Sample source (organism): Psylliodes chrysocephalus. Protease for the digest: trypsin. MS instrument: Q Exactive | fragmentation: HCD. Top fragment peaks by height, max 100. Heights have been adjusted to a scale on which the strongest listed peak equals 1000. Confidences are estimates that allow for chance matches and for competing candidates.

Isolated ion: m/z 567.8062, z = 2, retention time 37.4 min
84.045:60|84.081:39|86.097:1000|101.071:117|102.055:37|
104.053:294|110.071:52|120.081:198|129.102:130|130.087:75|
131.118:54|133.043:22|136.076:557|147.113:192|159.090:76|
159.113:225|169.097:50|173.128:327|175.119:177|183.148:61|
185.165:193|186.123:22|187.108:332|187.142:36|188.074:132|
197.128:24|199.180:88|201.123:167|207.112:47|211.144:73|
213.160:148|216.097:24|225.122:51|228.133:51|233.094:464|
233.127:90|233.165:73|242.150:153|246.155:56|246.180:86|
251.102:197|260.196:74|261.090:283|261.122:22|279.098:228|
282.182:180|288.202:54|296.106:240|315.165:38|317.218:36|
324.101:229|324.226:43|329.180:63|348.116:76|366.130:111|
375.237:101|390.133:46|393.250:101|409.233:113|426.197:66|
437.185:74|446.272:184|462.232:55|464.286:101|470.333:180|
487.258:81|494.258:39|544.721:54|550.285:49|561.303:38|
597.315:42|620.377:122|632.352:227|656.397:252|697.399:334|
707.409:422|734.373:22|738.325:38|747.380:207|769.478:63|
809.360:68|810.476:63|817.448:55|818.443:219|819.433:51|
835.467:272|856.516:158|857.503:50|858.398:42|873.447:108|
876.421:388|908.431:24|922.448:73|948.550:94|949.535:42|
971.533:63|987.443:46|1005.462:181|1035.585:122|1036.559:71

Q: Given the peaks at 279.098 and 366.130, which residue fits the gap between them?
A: Taking the difference yields 87.032, in agreement with serine (S), residue mass 87.032.

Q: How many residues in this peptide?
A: 10 amino acid residues.

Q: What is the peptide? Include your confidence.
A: YDSLGEPIIK
Est. probability: 0.99

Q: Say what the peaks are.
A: y(1) (147.113) | y(2) (260.196) | y(4) (470.333) | y(6) (656.397) | y(7) (769.478) | y(8) (856.516) | y(9) (971.533) | b(2) (279.098) | b(3) (366.130) | y(1)-H2O (129.102) | y(1)-NH3 (130.087) | b(2)-H2O (261.090) | b(3)-H2O (348.116) | a(2) (251.102) | PII internal (324.226) | Imm-E-H2O (84.045) | Imm-K-NH3 (84.081) | Imm-L/I (86.097) | Imm-E (102.055) | Imm-Y (136.076)
Probably co-isolated: VSIQSGVAFVK/2 at m/z 567.83, with b(2) (187.108) | y(2) (246.180) | y(3) (393.250) | y(4) (464.286) | y(6) (620.377) | y(7) (707.409) | y(8) (835.467) | y(9) (948.550) | y(10) (1035.585)